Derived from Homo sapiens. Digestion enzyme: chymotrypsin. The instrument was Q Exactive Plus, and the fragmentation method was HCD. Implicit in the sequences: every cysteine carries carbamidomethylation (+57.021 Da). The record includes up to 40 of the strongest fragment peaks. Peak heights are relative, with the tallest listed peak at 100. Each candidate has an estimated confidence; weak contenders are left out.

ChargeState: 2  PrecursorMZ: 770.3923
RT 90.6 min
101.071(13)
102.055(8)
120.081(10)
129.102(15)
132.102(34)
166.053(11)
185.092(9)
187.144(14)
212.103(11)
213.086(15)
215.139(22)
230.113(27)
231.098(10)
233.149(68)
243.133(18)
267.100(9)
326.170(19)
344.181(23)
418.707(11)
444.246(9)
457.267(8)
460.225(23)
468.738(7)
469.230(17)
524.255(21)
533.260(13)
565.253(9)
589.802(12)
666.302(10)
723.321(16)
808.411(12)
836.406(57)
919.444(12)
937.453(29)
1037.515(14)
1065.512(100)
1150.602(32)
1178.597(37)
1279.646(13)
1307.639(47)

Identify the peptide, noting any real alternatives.
* TRFCTGLTQIETL: firm

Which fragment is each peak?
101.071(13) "imm(Q)"
102.055(8) "imm(E)"
120.081(10) "imm(F)"
129.102(15) "?"
132.102(34) "y1"
166.053(11) "?"
185.092(9) "?"
187.144(14) "?"
212.103(11) "int. TQ-H2O"
213.086(15) "int. ET-H2O"
215.139(22) "y2-H2O"
230.113(27) "int. TQ"
231.098(10) "int. ET"
233.149(68) "y2"
243.133(18) "int. IE"
267.100(9) "?"
326.170(19) "?"
344.181(23) "y3-H2O"
418.707(11) "b7++"
444.246(9) "?"
457.267(8) "y4-H2O"
460.225(23) "b8-H2O++"
468.738(7) "?"
469.230(17) "b8++"
524.255(21) "b9-H2O++"
533.260(13) "b9++"
565.253(9) "b4"
589.802(12) "b10++"
666.302(10) "b5"
723.321(16) "b6"
808.411(12) "a7"
836.406(57) "b7"
919.444(12) "b8-H2O"
937.453(29) "b8"
1037.515(14) "a9"
1065.512(100) "b9"
1150.602(32) "a10"
1178.597(37) "b10"
1279.646(13) "a11"
1307.639(47) "b11"

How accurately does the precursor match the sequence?
The m/z calculates to 770.3954, so the error is -4.0 ppm.

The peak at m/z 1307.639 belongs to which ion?
The identity of the m/z 1307.639 peak is b11: the first 11 residues (TRFCTGLTQIE), charge 1+.